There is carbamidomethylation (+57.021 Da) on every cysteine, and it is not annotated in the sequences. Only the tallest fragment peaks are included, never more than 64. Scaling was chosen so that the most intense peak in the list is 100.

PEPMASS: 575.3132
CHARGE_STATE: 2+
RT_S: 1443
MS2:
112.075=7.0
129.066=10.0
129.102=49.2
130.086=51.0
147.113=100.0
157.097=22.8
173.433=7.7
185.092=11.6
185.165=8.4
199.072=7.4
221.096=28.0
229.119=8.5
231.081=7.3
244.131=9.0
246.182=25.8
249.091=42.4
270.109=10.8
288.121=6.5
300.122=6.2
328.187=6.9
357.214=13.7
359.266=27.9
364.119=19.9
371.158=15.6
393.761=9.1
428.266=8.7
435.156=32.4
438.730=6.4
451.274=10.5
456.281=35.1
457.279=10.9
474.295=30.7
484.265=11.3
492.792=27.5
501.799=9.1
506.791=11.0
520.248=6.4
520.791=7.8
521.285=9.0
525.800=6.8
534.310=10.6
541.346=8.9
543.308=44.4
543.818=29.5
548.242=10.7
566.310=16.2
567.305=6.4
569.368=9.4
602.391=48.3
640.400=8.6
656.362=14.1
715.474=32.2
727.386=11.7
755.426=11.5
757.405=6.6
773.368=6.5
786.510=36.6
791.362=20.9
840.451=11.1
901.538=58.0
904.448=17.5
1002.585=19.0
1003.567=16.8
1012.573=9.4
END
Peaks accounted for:
147.11: y(1)
246.18: y(2)
359.27: y(3)
474.30: y(4)
602.39: y(5)
715.47: y(6)
786.51: y(7)
393.76: y(7)^2
901.54: y(8)
451.27: y(8)^2
1002.59: y(9)
501.80: y(9)^2
249.09: b(2)
364.12: b(3)
435.16: b(4)
548.24: b(5)
791.36: b(7)
904.45: b(8)
129.10: y(1)-H2O
130.09: y(1)-NH3
456.28: y(4)-H2O
492.79: y(9)-H2O^2
185.09: b(2)-CH4SO
231.08: b(2)-H2O
300.12: b(3)-CH4SO
371.16: b(4)-CH4SO
840.45: b(8)-CH4SO
221.10: a(2)
520.25: a(5)
566.31: p-H2O^2
229.12: int DL
244.13: int KD
270.11: int TDA-H2O
288.12: int TDA
328.19: int DLV
357.21: int IKD
Interpretation: M[Oxidation]TDAIKDLVK
Reliability: 99%
Other candidates: none
Molecular formula: C49H88N12O17S
Share of listed intensity explained: 73%
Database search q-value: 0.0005
Source protein: Cell division protein FtsZ (ftsZ, D5RBA6)
Taxon: Fusobacterium nucleatum
Order not shown by the fragments: none

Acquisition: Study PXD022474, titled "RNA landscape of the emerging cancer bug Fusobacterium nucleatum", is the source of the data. Organism of origin: Fusobacterium nucleatum subsp. nucleatum ATCC 23726. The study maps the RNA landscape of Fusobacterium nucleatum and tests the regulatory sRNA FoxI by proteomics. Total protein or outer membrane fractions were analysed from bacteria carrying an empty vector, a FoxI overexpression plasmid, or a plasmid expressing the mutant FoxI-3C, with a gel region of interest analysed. Proteins alkylated, acetone precipitated and trypsin digested; peptides desalted and analysed by nano LC-MS/MS on an Orbitrap Fusion with PicoView ion source. Sample conditions: strain: ATCC 23726. Protease: trypsin. Instrument used: Orbitrap Fusion. Fragmentation used: HCD.